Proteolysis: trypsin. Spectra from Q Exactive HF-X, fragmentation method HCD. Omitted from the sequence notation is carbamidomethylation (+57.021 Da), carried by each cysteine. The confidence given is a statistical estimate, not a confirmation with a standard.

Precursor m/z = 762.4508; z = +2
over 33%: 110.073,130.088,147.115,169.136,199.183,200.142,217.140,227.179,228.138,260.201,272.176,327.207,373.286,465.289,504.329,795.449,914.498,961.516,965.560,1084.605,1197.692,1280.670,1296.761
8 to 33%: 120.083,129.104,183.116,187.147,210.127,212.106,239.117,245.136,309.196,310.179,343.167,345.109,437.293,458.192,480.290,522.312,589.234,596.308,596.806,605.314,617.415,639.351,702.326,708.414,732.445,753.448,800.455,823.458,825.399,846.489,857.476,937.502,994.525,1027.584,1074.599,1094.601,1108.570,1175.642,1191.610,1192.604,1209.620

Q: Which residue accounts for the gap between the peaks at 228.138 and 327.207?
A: The spacing comes out at 99.069. That corresponds to valine (V), residue mass 99.068.

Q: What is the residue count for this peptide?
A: Number of residues: 15.

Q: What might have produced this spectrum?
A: QVVIGLGGPFQGVPR (prob. 99%)

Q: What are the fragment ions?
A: 1084.605 -> y11 | 914.498 -> y9 | 228.138 -> b2 | 327.207 -> b3 | 1197.692 -> y12 | 200.142 -> a2 | 272.176 -> y2 | 1296.761 -> y13 | 309.196 -> b3-H2O | 857.476 -> y8 | 753.448 -> prec-H2O^2+ | 1027.584 -> y10 | 480.290 -> b5-NH3 | 800.455 -> y7 | 120.083 -> immonium F | 210.127 -> b2-H2O | 310.179 -> b3-NH3 | 212.106 -> internal-GGP
Probable second peptide in the scan: IITHPNFNGNTLDNDIMLIK [z=3] - 147.115 -> y1 | 227.179 -> b2 | 260.201 -> y2 | 373.286 -> y3 | 465.289 -> b4 | 504.329 -> y4 | 617.415 -> y5 | 732.445 -> y6 | 823.458 -> b7 | 846.489 -> y7 | 937.502 -> b8 | 961.516 -> y8 | 994.525 -> b9 | 1074.599 -> y9 | 1108.570 -> b10 | 1209.620 -> b11